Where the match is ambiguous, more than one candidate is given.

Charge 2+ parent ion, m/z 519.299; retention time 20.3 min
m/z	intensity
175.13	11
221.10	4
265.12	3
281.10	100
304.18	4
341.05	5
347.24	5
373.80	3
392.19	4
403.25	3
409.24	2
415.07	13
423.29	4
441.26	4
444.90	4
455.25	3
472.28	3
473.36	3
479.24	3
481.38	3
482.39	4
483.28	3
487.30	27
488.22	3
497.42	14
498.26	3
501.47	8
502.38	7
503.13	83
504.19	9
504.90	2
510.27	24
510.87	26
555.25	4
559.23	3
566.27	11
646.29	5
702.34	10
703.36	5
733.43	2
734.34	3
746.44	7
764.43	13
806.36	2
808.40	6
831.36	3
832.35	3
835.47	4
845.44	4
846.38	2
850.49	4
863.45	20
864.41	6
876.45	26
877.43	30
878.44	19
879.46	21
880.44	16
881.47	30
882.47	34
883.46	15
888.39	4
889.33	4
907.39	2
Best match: (tmtpro)-SSSPTVR
P(correct): 0.90
Monoisotopic mass: 1036.5838 Da | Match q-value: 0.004 | Protein match: Huntingtin (Htt, P51111) | Taxon: Rattus norvegicus | Observed mass: 1036.583 Da | Order taken from the database: P4-T5
Peak labels: parent-H2O++ (510.27), b6 (863.45), b5 (764.43), b3 (566.27), y1 (175.13), b5-H2O (746.44), b6 13C (864.41), y6 (646.29), b6-H2O (845.44), b1 (392.19), b2 (479.24), y4 (472.28), y4-NH3 (455.25), y5 (559.23), b6-H2O 13C (846.38)

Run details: Sample source (organism): Rattus norvegicus. Sample conditions: strain: Sprague Dawley; material: supraoptic nucleus (neuronal cell bodies); group: treatments mixed within TMT plex: control and 48 h water deprivation; fraction: 12. The enzyme used for digestion was trypsin. Acquisition: CID on Orbitrap Fusion Lumos. MS2 resolution: low (0.5 m/z tolerance).